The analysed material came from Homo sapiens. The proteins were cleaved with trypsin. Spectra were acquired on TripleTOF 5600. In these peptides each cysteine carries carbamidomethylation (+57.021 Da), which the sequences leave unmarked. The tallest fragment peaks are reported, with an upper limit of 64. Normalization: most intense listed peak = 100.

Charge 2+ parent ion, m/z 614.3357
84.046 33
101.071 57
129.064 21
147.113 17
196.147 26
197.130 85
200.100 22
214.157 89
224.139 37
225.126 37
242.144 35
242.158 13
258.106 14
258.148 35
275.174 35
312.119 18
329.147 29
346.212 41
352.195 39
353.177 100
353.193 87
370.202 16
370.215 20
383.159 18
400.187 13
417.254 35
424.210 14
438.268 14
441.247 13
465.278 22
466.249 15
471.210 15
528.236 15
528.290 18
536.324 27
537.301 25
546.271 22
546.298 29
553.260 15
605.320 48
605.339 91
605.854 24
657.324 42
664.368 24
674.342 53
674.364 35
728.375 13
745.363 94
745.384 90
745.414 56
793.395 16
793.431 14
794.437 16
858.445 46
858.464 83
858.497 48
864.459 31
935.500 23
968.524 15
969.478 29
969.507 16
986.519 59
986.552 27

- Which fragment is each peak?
  147.113 -> y1, 275.174 -> y2, 346.212 -> y3, 546.298 -> y5, 674.342 -> y6, 745.384 -> y7, 858.464 -> y8, 986.519 -> y9, 370.202 -> b3, 258.148 -> y2-17, 657.324 -> y6-17, 968.524 -> y9-18, 969.507 -> y9-17, 224.139 -> b2-18, 225.126 -> b2-17, 352.195 -> b3-18, 353.177 -> b3-17, 465.278 -> b4-18, 536.324 -> b5-18, 537.301 -> b5-17, 664.368 -> b6-18, 793.431 -> b7-18, 864.459 -> b8-18, 935.500 -> b9-18, 101.071 -> a1, 214.157 -> a2, 605.339 -> precursor-18(2+), 329.147 -> int. AQE, 441.247 -> int. QLAQ, 84.046 -> imm E-18

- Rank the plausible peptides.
  QLQLAQEAAQK [0.99]